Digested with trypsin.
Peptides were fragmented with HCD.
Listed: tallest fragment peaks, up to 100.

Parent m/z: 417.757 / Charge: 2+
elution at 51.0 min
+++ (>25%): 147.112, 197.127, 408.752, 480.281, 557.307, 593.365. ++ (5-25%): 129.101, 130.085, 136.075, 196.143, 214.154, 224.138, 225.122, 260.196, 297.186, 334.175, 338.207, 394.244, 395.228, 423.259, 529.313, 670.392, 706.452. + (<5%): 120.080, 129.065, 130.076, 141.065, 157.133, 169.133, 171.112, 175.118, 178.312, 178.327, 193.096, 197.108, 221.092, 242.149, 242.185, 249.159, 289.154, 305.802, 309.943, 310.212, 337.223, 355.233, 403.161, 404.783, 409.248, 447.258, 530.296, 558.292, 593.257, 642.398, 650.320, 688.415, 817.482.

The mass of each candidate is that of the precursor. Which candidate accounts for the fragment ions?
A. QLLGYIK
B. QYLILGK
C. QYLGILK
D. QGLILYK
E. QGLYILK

Answer: A
Tally of matched b and y ions: 9 for A, 3 for B, 4 for C, 4 for D and 4 for E.

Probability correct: 99%
Labelled peaks:
- 129.101: y1-H2O
- 130.085: y1-NH3
- 136.075: imm(Y)
- 147.112: y1
- 171.112: int(LG)
- 193.096: int(GY-CO)
- 214.154: a2
- 221.092: int(GY)
- 224.138: b2-H2O
- 225.122: b2-NH3
- 242.149: b2
- 242.185: y2-H2O
- 260.196: y2
- 297.186: y5²⁺
- 334.175: int(LGY)
- 337.223: b3-H2O
- 338.207: b3-NH3
- 355.233: b3
- 394.244: b4-H2O
- 395.228: b4-NH3
- 408.752: precursor-H2O²⁺
- 409.248: precursor-NH3²⁺
- 423.259: y3
- 447.258: int(LLGY)
- 480.281: y4
- 557.307: b5-H2O
- 558.292: b5-NH3
- 593.365: y5
- 670.392: b6-H2O
- 706.452: y6